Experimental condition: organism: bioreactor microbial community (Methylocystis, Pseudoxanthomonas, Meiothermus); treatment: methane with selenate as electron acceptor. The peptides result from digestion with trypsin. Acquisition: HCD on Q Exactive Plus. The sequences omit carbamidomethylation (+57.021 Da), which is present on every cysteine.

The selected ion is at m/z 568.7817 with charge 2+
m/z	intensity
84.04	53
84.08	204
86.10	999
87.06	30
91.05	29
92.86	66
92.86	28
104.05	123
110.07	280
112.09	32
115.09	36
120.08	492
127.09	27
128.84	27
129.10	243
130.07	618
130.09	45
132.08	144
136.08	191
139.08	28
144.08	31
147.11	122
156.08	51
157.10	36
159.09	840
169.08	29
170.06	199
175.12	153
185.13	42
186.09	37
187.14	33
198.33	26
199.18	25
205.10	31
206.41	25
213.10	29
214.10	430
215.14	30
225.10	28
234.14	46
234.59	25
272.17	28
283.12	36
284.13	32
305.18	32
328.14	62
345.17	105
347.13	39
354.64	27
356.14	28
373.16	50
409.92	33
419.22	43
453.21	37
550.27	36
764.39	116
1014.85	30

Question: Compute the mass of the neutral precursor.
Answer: Neutral mass: 1135.549 Da; formula: (m/z − 1.00728) × 2.

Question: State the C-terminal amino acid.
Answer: K (lysine).

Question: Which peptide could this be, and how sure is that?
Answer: WWLTMNASK (confidence 99%)

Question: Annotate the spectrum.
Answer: {"y(1)": 147.11, "y(2)": 234.14, "y(3)": 305.18, "y(4)": 419.22, "y(5)": 550.27, "y(7)": 764.39, "b(2)": 373.16, "y(1)-H2O": 129.10, "y(1)-NH3": 130.09, "a(2)": 345.17, "int(TMN)": 347.13, "immonium K-NH3": 84.08, "immonium L/I": 86.10, "immonium N": 87.06, "immonium M": 104.05, "immonium W": 159.09}

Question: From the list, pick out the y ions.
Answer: y1, y2, y3, y4, y5 and y7.